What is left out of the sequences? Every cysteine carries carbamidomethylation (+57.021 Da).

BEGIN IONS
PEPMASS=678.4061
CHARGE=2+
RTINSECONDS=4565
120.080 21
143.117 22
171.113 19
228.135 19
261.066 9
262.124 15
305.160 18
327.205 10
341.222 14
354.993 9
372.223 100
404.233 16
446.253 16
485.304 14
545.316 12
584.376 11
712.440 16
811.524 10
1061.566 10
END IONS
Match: VAGGFLVQVLPGAK
Confidence: 0.99
Competing matches: nothing close
PTMs: none
Chemical formula: C64H106N16O16
Monoisotopic mass: 1354.7973 Da
Intensity explained: 68%
Bond coverage: 7 of 13
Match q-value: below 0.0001
Protein: 33 kDa chaperonin (hslO, Q04HY8)
Protein positions: 170-183
Organism: Streptococcus pneumoniae
Observed mass: 1354.798 Da
What each peak is:
  120.080 F immonium
  143.117 a2
  171.113 b2
  228.135 b3
  327.205 internal VQV
  372.223 y4
  485.304 y5
  545.316 b6
  584.376 y6
  712.440 y7

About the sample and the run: Species listed for the study: Streptococcus pneumoniae TIGR4 and Streptococcus pneumoniae D39. Sample details: strain: D39; genotype: wild type; material: cell lysate; extract: size-exclusion fractions 4-5, >10 kDa, SDS-PAGE band. Digestion of the proteins employed trypsin. The experiment used Q Exactive HF as its mass spectrometer.